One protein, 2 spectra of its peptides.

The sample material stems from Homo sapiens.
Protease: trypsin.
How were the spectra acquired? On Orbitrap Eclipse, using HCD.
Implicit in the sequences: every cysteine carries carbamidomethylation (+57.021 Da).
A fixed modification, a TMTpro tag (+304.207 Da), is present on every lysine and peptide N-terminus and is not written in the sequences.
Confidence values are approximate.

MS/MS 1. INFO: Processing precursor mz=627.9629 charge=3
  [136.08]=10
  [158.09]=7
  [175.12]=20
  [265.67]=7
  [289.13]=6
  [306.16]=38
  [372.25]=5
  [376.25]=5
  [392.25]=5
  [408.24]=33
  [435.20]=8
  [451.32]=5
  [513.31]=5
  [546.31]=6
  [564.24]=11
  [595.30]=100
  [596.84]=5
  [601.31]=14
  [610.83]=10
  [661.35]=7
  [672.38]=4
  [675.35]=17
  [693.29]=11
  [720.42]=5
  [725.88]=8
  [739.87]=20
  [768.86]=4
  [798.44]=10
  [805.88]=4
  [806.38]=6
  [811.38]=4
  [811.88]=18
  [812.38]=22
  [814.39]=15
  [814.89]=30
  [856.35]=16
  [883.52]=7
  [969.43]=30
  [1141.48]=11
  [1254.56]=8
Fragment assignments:
mz,ion
175.12,y1
306.16,y2
435.20,y3
564.24,y4
693.29,y5
856.35,y6
969.43,y7
1141.48,y9
1254.56,y10
595.30,b7²⁺
158.09,y1-NH3
289.13,y2-NH3
265.67,b2-H3PO4²⁺
408.24,b5-H3PO4²⁺
546.31,b7-H3PO4²⁺
610.83,b8-H3PO4²⁺
675.35,b9-H3PO4²⁺
739.87,b10-H3PO4²⁺
136.08,Imm-Y
Sequences that fit:
1. S(ph)RLGDLYEEEMR: 99%

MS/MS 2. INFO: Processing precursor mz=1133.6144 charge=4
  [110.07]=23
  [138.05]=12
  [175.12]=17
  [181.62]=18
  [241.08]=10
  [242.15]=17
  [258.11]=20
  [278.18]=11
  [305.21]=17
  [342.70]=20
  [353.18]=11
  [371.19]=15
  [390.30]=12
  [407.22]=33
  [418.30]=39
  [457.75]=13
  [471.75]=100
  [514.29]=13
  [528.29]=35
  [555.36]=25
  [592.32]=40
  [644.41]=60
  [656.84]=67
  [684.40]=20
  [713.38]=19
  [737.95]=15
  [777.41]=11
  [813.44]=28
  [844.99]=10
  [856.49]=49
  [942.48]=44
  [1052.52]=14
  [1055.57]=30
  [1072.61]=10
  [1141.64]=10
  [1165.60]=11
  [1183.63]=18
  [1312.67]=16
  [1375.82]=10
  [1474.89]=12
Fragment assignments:
mz,ion
175.12,y1
644.41,y6
856.49,y8
1375.82,y10
1474.89,y11
737.95,y11²⁺
844.99,y13²⁺
1072.61,y17²⁺
418.30,b1
555.36,b2
278.18,b2²⁺
684.40,b3
342.70,b3²⁺
813.44,b4
407.22,b4²⁺
942.48,b5
471.75,b5²⁺
1055.57,b6
528.29,b6²⁺
1183.63,b7
592.32,b7²⁺
1312.67,b8
656.84,b8²⁺
713.38,b9²⁺
777.41,b10²⁺
390.30,a1
242.15,internal-IQ
258.11,internal-QE
353.18,internal-EIQ-H2O
371.19,internal-EIQ
110.07,Imm-H
305.21,tag ion
Sequences that fit:
1. LHEEEIQELQAQIQEQHVQIDVDVSKPDLTAALR: 99%

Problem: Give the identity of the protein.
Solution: Vimentin (VIM, P08670).

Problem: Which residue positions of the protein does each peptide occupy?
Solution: SRLGDLYEEEMR (144-155), LHEEEIQELQAQIQEQHVQIDVDVSKPDLTAALR (237-270).

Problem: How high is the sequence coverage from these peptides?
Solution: Coverage = 46/466 residues = 10%.